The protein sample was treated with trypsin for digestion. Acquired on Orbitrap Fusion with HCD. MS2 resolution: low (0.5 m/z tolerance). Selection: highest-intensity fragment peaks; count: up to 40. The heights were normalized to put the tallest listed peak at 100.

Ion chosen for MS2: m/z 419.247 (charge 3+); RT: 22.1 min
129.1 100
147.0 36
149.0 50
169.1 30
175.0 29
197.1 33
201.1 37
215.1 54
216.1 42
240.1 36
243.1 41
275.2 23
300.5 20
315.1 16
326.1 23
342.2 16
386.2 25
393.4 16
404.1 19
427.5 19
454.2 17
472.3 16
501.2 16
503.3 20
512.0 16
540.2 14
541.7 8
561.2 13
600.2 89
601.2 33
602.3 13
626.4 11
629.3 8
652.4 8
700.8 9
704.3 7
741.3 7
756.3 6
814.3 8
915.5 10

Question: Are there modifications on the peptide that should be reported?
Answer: No reportable modification.

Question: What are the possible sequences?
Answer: LEVTNVPVEKK [99%]

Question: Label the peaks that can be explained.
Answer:
- y1-H2O, 129.1
- y1, 147.0
- y5³⁺, 201.1
- a2, 215.1
- b2, 243.1
- y2, 275.2
- y5²⁺, 300.5
- b3, 342.2
- y3-H2O, 386.2
- y3, 404.1
- y4, 503.3
- y5, 600.2
- y5 isotope, 601.2

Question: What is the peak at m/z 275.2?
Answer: m/z 275.2 corresponds to y2, i.e. the last 2 residues (KK), charge 1+.

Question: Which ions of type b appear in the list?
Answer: b2 and b3.

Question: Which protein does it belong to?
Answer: Transferrin receptor protein 1 (tfrc.L, A0A1L8G9X7), residues 386 to 396 (not unique: other genes encoding it, 1).